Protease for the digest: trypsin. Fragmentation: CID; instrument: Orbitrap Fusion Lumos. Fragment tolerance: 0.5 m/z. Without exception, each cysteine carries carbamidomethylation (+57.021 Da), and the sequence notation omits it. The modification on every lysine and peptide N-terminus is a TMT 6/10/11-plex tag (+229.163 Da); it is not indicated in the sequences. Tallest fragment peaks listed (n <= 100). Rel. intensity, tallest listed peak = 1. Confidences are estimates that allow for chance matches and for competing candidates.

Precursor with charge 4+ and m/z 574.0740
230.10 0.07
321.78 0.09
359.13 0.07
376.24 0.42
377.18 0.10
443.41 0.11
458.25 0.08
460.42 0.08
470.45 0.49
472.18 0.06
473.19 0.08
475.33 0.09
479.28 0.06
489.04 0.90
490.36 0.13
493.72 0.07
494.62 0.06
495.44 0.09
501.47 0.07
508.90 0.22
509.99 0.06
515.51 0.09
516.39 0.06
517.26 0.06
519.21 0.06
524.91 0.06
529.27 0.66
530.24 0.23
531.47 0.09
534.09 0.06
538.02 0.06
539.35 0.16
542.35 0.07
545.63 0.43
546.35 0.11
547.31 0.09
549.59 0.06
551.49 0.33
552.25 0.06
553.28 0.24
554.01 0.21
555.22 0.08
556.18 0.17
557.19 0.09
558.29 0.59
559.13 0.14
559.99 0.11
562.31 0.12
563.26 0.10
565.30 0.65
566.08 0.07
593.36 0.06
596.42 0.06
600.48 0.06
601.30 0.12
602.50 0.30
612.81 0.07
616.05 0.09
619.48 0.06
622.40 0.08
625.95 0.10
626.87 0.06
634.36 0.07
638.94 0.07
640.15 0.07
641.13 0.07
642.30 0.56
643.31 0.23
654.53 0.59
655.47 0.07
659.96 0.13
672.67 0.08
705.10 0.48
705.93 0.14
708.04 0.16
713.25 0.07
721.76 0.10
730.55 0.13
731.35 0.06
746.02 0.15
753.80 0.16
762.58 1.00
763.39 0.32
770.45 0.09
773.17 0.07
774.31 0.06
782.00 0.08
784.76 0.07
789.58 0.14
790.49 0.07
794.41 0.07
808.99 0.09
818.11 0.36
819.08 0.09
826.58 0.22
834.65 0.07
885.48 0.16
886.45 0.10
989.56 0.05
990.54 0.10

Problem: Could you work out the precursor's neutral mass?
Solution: The expression (m/z − 1.00728) × 4 evaluates to 2292.267 Da.

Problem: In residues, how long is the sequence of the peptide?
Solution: Number of residues: 16.

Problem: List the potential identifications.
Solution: LDALQDTGM(+15.99)NHHLLLK (prob. 0.99)

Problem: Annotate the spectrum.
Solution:
m/z 376.24: y1
m/z 602.50: y3
m/z 989.56: y6
m/z 495.44: y6++
m/z 625.95: y8++
m/z 654.53: y9++
m/z 705.10: y10++
m/z 470.45: y10+++
m/z 762.58: y11++
m/z 508.90: y11+++
m/z 826.58: y12++
m/z 551.49: y12+++
m/z 458.25: b2
m/z 529.27: b3
m/z 642.30: b4
m/z 770.45: b5
m/z 885.48: b6
m/z 377.18: y1 M+1
m/z 530.24: b3 M+1
m/z 643.31: b4 M+1
m/z 886.45: b6 M+1